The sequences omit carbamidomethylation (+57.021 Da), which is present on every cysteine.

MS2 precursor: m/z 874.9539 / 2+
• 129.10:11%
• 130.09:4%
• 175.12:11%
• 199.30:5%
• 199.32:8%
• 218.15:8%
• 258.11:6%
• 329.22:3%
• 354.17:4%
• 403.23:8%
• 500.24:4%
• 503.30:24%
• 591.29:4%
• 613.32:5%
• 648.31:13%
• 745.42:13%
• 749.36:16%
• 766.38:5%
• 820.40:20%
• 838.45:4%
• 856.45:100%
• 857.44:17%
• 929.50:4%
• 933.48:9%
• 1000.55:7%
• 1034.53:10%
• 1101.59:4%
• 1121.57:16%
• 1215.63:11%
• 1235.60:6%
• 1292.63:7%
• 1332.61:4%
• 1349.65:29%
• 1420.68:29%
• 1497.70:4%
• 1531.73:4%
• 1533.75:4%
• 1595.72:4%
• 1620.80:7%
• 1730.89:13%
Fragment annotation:
y1-H2O 129.10
y1-NH3 130.09
y2 218.15
b3 329.22
y4 403.23
y6 591.29
y7 648.31
y8 749.36
b17++ 766.38
y9 820.40
b10 929.50
y10 933.48
b11 1000.55
y11 1034.53
b12 1101.59
y12 1121.57
b14 1215.63
y13 1235.60
y14 1292.63
y15-NH3 1332.61
y15 1349.65
y16 1420.68
y17 1533.75
y18 1620.80
Top candidate: KSIAGGNSTLATGGMNAAK (prob. 99%)
Error: +2.6 ppm; Intensity explained: 51%; Cleavages seen: 16 of 18; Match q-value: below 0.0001; Stretches of unproven order: N16-A17, A18-K19

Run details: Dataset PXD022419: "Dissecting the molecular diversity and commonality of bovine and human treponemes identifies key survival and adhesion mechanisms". Sample details: organism: Treponema phagedenis; material: cell pellet. Cleaved with trypsin. Instrument of acquisition: Q Exactive.